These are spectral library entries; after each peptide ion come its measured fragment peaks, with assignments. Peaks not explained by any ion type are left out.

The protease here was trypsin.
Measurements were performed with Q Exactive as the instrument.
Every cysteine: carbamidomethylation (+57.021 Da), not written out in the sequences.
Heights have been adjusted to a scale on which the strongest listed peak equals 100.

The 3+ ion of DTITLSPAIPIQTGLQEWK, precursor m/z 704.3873
183.150 : 100 (internal IP-CO)
1199.651 : 94 (y10)
169.098 : 86 (internal PA)
256.130 : 74 (internal SPA)
413.203 : 57 (b4-H2O)
312.157 : 43 (b3-H2O)
215.139 : 42 (internal TI)
861.446 : 41 (y7)
339.204 : 40 (internal PIQ)
147.113 : 39 (y1)
187.144 : 38 (internal TI-CO)
101.071 : 37 (imm(Q))
217.082 : 36 (b2)
972.479 : 35 (y8-NH3)
989.498 : 32 (y8)
333.193 : 32 (y2)
189.088 : 31 (a2)
129.103 : 30 (y1-H2O)
185.092 : 28 (internal SP)
159.092 : 28 (imm(W))
211.144 : 28 (internal IP)
760.402 : 26 (y6)
431.213 : 24 (b4)
369.214 : 23 (internal LSPA)
199.072 : 22 (b2-H2O)
141.102 : 21 (internal PA-CO)
130.086 : 20 (y1-NH3)
258.109 : 19 (internal QE)
197.129 : 17 (internal TI-H2O)
282.181 : 16 (internal PAI)
157.097 : 15 (internal SP-CO)
590.294 : 14 (y4)
201.124 : 14 (internal LS)
330.166 : 13 (b3)
Chance of being right: 0.99

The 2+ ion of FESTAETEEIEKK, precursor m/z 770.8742
120.081 : 100 (imm(F))
249.123 : 58 (a2)
277.119 : 35 (b2)
129.102 : 19 (y1-H2O)
876.459 : 16 (y7)
1264.630 : 11 (y11)
1076.548 : 8 (y9)
275.207 : 8 (y2)
404.250 : 7 (y3)
147.113 : 7 (y1)
360.139 : 7 (internal ETE)
1005.501 : 7 (y8)
102.055 : 6 (imm(E))
346.139 : 6 (b3-H2O)
130.086 : 5 (y1-NH3)
Chance of being right: 0.99